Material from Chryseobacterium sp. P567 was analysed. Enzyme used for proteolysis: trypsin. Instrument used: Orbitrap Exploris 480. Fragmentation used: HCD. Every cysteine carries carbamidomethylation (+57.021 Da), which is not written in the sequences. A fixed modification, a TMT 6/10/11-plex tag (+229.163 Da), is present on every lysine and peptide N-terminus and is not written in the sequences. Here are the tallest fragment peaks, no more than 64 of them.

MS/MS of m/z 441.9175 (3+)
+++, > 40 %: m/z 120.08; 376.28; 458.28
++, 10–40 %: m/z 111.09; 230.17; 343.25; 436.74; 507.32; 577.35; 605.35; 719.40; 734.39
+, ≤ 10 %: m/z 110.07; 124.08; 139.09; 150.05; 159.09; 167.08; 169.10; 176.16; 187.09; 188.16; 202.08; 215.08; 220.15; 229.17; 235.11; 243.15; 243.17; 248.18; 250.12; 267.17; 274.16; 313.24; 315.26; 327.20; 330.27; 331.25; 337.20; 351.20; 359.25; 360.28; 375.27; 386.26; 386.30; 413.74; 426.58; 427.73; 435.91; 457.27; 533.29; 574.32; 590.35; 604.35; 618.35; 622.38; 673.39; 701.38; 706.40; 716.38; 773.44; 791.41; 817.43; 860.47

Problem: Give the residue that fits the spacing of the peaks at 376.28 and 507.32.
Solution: The gap is 131.04, which matches methionine (M), residue mass 131.04.

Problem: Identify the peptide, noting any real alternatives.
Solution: IDFET[Dehydrated]MK
Est. probability: 0.90
Not ruled out: none in contention

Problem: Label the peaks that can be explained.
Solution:
458.28 b2
376.28 y1
120.08 F immonium
230.17 tag ion
605.35 b3
734.39 b4
507.32 y2
343.25 b1
719.40 y4
577.35 a3
701.38 y4-H2O
706.40 a4
315.26 a1
590.35 y3
351.20 y4-H2O^2
215.08 internal T[Dehydrated]M
187.09 internal T[Dehydrated]M-CO
435.91 parent-H2O^3
359.25 y1-NH3
716.38 b4-H2O
817.43 b5

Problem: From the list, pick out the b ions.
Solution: b1, b2, b3, b4 and b5.

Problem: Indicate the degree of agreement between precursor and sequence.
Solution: Taking 441.9176 as the calculated m/z, the error equals -0.3 ppm.

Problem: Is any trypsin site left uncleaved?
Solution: None.

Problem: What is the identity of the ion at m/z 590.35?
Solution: It is y3 at m/z 590.35: the last 3 residues (TMK), charge 1+.